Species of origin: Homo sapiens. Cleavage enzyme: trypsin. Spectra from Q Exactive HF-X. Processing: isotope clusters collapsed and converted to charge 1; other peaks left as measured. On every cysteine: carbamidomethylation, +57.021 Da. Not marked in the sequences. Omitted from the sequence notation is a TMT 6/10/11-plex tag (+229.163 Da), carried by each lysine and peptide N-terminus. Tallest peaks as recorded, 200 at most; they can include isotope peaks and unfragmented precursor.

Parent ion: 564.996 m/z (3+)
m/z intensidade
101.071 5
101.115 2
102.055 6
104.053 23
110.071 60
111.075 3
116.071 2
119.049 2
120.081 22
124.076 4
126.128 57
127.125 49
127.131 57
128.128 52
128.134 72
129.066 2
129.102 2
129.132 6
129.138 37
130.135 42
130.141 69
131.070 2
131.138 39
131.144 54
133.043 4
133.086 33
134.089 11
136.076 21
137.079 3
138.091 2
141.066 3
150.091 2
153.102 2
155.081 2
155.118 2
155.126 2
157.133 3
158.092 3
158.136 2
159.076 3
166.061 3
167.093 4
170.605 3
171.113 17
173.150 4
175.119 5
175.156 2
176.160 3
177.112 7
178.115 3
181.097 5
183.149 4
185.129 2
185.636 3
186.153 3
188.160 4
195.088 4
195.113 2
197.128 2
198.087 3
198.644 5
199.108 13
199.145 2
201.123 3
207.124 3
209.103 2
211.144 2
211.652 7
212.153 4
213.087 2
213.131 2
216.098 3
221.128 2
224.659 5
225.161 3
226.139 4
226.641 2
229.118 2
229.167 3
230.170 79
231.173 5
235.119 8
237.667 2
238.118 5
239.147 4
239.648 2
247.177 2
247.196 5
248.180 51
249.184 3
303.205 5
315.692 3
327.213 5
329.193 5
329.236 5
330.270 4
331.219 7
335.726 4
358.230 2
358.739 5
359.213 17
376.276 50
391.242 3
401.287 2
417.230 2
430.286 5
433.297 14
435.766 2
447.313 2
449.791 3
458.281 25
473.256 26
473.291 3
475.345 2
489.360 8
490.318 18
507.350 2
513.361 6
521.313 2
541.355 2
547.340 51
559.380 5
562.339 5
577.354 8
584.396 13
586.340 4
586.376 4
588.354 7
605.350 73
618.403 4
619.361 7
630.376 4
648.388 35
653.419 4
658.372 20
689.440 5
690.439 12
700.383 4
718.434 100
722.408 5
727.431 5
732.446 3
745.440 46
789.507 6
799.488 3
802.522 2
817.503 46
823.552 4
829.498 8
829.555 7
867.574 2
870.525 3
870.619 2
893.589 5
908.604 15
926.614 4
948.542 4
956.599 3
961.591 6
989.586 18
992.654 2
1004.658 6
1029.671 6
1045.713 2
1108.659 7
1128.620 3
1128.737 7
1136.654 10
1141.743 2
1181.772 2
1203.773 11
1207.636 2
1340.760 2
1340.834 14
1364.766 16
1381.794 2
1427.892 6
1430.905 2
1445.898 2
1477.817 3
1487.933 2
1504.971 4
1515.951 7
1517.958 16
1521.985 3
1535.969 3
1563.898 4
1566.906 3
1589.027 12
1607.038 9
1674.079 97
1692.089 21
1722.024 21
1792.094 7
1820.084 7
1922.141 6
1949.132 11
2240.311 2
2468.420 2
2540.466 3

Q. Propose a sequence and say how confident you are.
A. EVFLVMPTGGGK (0.99)

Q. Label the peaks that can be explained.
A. y1 (376.276), y2 (433.297), y3 (490.318), y4 (547.340), y5 (648.388), y6 (745.440), b1 (359.213), b2 (458.281), b3 (605.350), b4 (718.434), b5 (817.503), b6 (948.542), y3-NH3 (473.291), y5-H2O (630.376), y5-H2O++ (315.692), y6-H2O (727.431), b5-H2O (799.488), a1 (331.219), a2 (430.286), a3 (577.354), a4 (690.439), a5 (789.507), internal-TGG-H2O (198.087), internal-TGG (216.098), immonium E (102.055), immonium M (104.053), immonium F (120.081), cleaved tag (230.170), reporter (126.128), reporter (127.125), reporter (127.131), reporter (128.128), reporter (128.134), reporter (129.132), reporter (129.138), reporter (130.135), reporter (130.141), reporter (131.138), reporter (131.144), cleaved tag isotope (231.173)

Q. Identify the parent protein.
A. ATP-dependent DNA helicase Q1 (RECQL, P46063), residues 108 to 119.

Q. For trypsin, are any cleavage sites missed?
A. No missed cleavages.

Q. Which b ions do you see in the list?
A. b1, b2, b3, b4, b5 and b6.